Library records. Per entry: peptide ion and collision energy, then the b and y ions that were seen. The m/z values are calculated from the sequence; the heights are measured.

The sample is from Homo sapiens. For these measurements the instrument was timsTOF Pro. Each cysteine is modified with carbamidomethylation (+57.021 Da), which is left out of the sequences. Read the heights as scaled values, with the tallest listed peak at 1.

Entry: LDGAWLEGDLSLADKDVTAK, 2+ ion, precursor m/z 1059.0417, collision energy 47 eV
(286.140,1.000) b3
(319.198,0.513) y3
(357.177,0.469) b4
(418.266,0.195) y4
(533.293,0.319) y5
(543.256,0.522) b5
(656.340,0.177) b6
(661.388,0.496) y6
(776.415,0.336) y7
(785.383,0.274) b7
(842.404,0.265) b8
(847.452,0.336) y8
(957.431,0.089) b9
(960.536,0.292) y9
(1047.568,0.230) y10
(1070.515,0.212) b10
(1275.679,0.106) y12
(1461.743,0.257) y14

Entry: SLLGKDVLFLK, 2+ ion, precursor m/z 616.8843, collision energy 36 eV
(201.123,0.194) b2
(260.197,0.554) y2
(314.207,0.564) b3
(407.265,0.543) y3
(499.324,0.247) b5
(520.349,0.791) y4
(614.351,0.731) b6
(619.418,0.505) y5
(713.419,0.489) b7
(734.445,0.688) y6
(826.503,0.693) b8
(862.540,0.430) y7
(919.561,1.000) y8
(973.572,0.365) b9
(1032.645,0.597) y9
(1086.656,0.274) b10

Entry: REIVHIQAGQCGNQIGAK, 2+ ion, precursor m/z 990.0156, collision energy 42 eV
(388.255,1.000) y4
(399.235,0.807) b3
(498.303,0.511) b4
(635.362,0.341) b5
(748.446,0.705) b6
(876.505,0.500) b7
(1032.489,0.625) y10

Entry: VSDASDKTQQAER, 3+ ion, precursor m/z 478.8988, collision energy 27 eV
(375.199,0.312) y3
(430.733,0.351) y7++
(466.720,0.322) b9++
(488.246,0.101) y8++
(503.257,0.375) y4
(531.762,0.221) y9++
(567.281,0.510) y10++
(624.794,0.471) y11++
(631.316,0.601) y5
(668.310,0.293) y12++
(732.363,1.000) y6
(860.458,0.130) y7
(932.432,0.058) b9
(975.485,0.255) y8

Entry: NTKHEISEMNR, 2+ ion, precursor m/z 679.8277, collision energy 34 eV
(216.098,0.225) b2
(289.162,0.162) y2
(344.193,0.229) b3
(420.202,0.305) y3
(481.252,0.420) b4
(549.245,0.252) y4
(610.294,0.550) b5
(636.277,0.841) y5
(723.378,0.334) b6
(749.361,0.907) y6
(810.410,0.238) b7
(878.404,0.695) y7
(939.453,0.073) b8
(1015.463,1.000) y8
(1143.557,0.215) y9
(1184.536,0.033) b10
(1244.605,0.172) y10

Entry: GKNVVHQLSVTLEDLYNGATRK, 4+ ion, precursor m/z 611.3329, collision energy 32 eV
(399.235,0.827) b4
(405.217,0.568) y7++
(475.299,0.370) y4
(498.303,0.704) b5
(531.806,1.000) b10++
(532.320,0.519) y5
(582.330,0.321) b11++
(635.362,0.629) b6
(638.872,0.333) b12++
(646.363,0.469) y6
(690.859,0.321) y12++
(783.910,0.543) y14++
(809.426,0.654) y7
(840.452,0.333) y15++
(922.510,0.161) y8

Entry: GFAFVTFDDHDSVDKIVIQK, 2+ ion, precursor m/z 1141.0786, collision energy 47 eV
(275.171,0.574) y2
(276.134,0.838) b3
(388.255,0.691) y3
(423.203,0.397) b4
(487.324,0.529) y4
(522.271,1.000) b5
(600.408,0.529) y5
(623.319,0.294) b6
(728.503,0.162) y6
(770.387,0.338) b7
(885.414,0.162) b8
(1000.441,0.412) b9
(1252.527,0.809) b11
(1281.716,0.353) y11